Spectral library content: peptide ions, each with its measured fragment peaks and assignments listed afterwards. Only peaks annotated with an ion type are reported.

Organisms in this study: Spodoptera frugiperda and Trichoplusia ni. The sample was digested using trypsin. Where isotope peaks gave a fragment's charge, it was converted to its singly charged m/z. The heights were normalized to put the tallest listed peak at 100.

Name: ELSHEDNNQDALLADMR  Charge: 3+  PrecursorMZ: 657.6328
110.0716 | 38 H immonium
112.0872 | 3 R-NH3 immonium
157.1337 | 6 int. AL-CO
158.0926 | 12 y1-NH3
175.1191 | 49 y1
183.1127 | 4 int. LS-H2O
185.1286 | 5 int. AL
187.0717 | 4 int. DA
199.1803 | 5 int. LL-CO
201.1232 | 8 int. LS
215.1391 | 18 a2
225.0981 | 6 int. SH
225.1233 | 10 b2-H2O
227.1759 | 5 int. LL
243.1330 | 8 b2
244.0927 | 8 int. QD
289.1326 | 5 y2-NH3
300.1555 | 5 int. DAL
306.1591 | 100 y2
421.1838 | 7 y3
449.2129 | 5 b4-H2O
467.2224 | 3 b4
492.2237 | 23 y4
578.2565 | 4 b5-H2O
596.2647 | 3 b5
605.3082 | 39 y5
693.2827 | 9 b6-H2O
718.3923 | 22 y6
789.4301 | 22 y7
807.3224 | 10 b7-H2O
825.3334 | 7 b7
904.4637 | 17 y8
921.3624 | 13 b8-H2O
939.3801 | 4 b8
1165.4305 | 6 b10-NH3
1182.4701 | 7 b10
1253.5031 | 4 b11
Confidence in the match: 99%

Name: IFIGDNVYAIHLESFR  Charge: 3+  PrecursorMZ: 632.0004
110.0715 | 13 H immonium
120.0809 | 86 F immonium
136.0757 | 17 Y immonium
143.1174 | 3 int. IG-CO
157.1338 | 2 int. AI-CO
158.0927 | 3 y1-NH3
171.1128 | 5 int. IG
173.0562 | 4 int. GD
175.1190 | 19 y1
185.1283 | 2 int. AI
186.1234 | 10 int. NV-CO
207.1124 | 3 int. YA-CO
214.1189 | 6 int. NV
215.1397 | 2 int. LE-CO
223.1556 | 3 int. IH-CO
230.0770 | 7 int. DN
233.1647 | 100 a2
235.1068 | 4 int. YA
243.1338 | 2 int. LE
251.1500 | 6 int. IH
261.1597 | 50 b2
286.1390 | 6 int. IGD
287.0986 | 18 int. GDN
322.1859 | 5 y2
329.1458 | 3 int. DNV
334.1754 | 2 int. VYA
377.1822 | 3 int. NVY
386.1658 | 12 int. GDNV
400.1814 | 7 int. IGDN
409.2196 | 14 y3
485.2522 | 2 int. YAIH
521.2394 | 2 y4-NH3
538.2620 | 12 y4
651.3454 | 23 y5
771.3724 | 2 y6-NH3
788.4037 | 69 y6
901.4885 | 38 y7
955.4975 | 2 y8-NH3
972.5256 | 51 y8
1118.5547 | 2 y9-NH3
1135.5872 | 88 y9
1234.6504 | 3 y10
1235.6560 | 3 y10 M+1
1348.6903 | 5 y11
1520.7479 | 8 y13
Confidence in the match: 99%

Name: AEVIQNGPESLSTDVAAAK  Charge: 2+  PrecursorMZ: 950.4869
129.1024 | 8 y1-H2O
130.0866 | 5 y1-NH3
147.1128 | 11 y1
155.0813 | 3 int. GP
173.0922 | 11 a2
185.1649 | 13 int. VI-CO
199.1075 | 2 int. PE-CO
200.1391 | 3 y2-H2O
201.0870 | 85 b2
201.1242 | 2 y2-NH3
213.1598 | 8 int. VI
214.1188 | 8 int. AAA
218.1498 | 15 y2
227.1028 | 6 int. PE
229.1179 | 3 int. EV
242.1498 | 16 int. IQ
243.1095 | 8 int. QN
272.1598 | 9 a3
282.1456 | 2 b3-H2O
284.1245 | 3 int. GPE
289.1866 | 16 y3
296.1226 | 3 int. PES-H2O
300.1555 | 100 b3
314.1329 | 4 int. PES
341.2183 | 5 int. VIQ
342.2044 | 2 int. EVI
356.1927 | 4 int. IQN
360.2248 | 23 y4
385.2462 | 9 a4
413.2427 | 13 b4
459.2926 | 16 y5
541.3002 | 3 b5
574.3199 | 9 y6
638.3118 | 3 b6-NH3
655.3449 | 2 b6
675.3682 | 10 y7
695.3378 | 2 b7-NH3
712.3610 | 3 b7
762.3992 | 32 y8
875.4846 | 12 y9
962.5142 | 18 y10
1091.5582 | 2 y11
1188.6101 | 30 y12
1245.6315 | 35 y13
1342.6490 | 7 y14-NH3
1359.6759 | 25 y14
1469.7223 | 11 y15-H2O
1470.7086 | 16 y15-NH3
Confidence in the match: 99%

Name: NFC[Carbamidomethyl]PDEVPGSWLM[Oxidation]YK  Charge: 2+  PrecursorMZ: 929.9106
120.0811 | 59 F immonium
129.1024 | 29 y1-H2O
130.0863 | 15 y1-NH3
133.0432 | 97 C(cam) immonium
136.0758 | 30 Y immonium
147.1128 | 29 y1
234.1239 | 64 a2
262.1184 | 32 b2
310.1760 | 17 y2
342.1295 | 35 int. PDE
373.1175 | 10 int. C[Carbamidomethyl]PD
393.2129 | 7 y3-CH4SO
405.1233 | 16 b3-NH3
422.1489 | 64 b3
428.1965 | 8 int. PGSW
441.1964 | 20 int. PDEV
457.2128 | 21 y3
502.1601 | 20 int. C[Carbamidomethyl]PDE
506.3006 | 9 y4-CH4SO
541.2784 | 11 int. PGSWL
570.2964 | 9 y4
688.3141 | 7 int. PGSWLM[Oxidation]
692.3798 | 9 y5-CH4SO
756.3797 | 8 y5
900.4301 | 8 y7
933.4828 | 100 y8-CH4SO
997.4819 | 96 y8
1032.5533 | 11 y9-CH4SO
1096.5516 | 8 y9
1373.6678 | 20 y12-CH4SO
1437.6824 | 13 y12
Confidence in the match: 99%